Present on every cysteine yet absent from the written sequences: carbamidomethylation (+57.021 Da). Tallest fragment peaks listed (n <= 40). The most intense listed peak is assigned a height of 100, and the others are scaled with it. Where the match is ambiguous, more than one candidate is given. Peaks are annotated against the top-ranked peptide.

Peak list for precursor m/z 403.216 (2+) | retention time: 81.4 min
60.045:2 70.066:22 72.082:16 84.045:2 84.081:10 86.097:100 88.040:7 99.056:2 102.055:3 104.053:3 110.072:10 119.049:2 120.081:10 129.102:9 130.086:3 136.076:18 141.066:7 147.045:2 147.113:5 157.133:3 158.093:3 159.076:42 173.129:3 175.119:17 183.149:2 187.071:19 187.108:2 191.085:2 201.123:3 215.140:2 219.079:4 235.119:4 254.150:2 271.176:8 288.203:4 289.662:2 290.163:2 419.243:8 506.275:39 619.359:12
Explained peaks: y1 +R = 175.119 | y2 +L = 288.203 | y3 +M = 419.243 | y4 +S = 506.275 | y5 +L = 619.359 | b2 +DA = 187.071 | y1-NH3 = 158.093 | y2-NH3 = 271.176 | a1 = 88.040 | a2 = 159.076 | int. LS-CO = 173.129 | int. SM-CO = 191.085 | int. LS = 201.123 | int. SM = 219.079 | Imm-S = 60.045 | Imm-L/I = 86.097 | Imm-M = 104.053
Leading candidate: DALSMLR
Reliability: almost certain
Share of listed intensity explained: 66%
Cleavages seen: 5 of 6
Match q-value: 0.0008

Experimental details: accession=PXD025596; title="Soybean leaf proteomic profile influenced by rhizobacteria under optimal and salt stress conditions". Sample: Glycine max. Recorded for this sample: material: leaf; setting: growth chamber, vermiculite; time: 28 days after planting. Enzyme: trypsin. The mass spectrometer was Q Exactive HF.